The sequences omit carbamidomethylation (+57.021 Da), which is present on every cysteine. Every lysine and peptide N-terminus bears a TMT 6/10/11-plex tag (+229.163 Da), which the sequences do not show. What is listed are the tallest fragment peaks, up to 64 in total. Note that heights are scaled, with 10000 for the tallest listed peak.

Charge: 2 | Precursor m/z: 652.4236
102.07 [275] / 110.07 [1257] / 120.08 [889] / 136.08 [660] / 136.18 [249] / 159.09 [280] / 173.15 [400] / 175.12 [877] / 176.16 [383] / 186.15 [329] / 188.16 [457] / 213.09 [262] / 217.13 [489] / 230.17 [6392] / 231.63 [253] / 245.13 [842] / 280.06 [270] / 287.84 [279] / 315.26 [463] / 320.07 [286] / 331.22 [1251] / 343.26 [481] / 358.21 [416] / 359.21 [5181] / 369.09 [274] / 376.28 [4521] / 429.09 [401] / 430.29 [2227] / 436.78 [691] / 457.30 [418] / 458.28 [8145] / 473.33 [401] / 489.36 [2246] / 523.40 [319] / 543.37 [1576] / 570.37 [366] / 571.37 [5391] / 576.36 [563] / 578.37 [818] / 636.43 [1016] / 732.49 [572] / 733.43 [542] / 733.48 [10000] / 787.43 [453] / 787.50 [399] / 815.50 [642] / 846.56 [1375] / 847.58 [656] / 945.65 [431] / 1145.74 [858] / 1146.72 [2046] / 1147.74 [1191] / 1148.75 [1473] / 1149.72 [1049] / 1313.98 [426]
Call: EVIPFLK
Confidence: 0.50
Could also be: EVLPFIK (0.50)
The I/L forms fit the peaks equally well.
Precursor neutral mass: 1302.833 Da
Fragment matches, assuming the first: 376.28 (y1), 489.36 (y2), 636.43 (y3), 733.48 (y4), 846.56 (y5), 359.21 (b1), 458.28 (b2), 571.37 (b3), 331.22 (a1), 430.29 (a2), 543.37 (a3), 217.13 (PF-CO internal), 245.13 (PF internal), 358.21 (IPF internal), 120.08 (immonium F), 230.17 (whole tag)

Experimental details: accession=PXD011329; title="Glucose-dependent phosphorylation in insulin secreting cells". Source species: Rattus norvegicus. The sample: strain: INS-1E; material: cell lysate; medium: Krebs-Ringer bicarbonate HEPES buffer; multiplexed conditions: high glucose 16.7 mM and low glucose 2.5 mM at 5, 30 and 60 min. The proteins had been digested by trypsin. Measurements were performed with LTQ Orbitrap Elite as the instrument.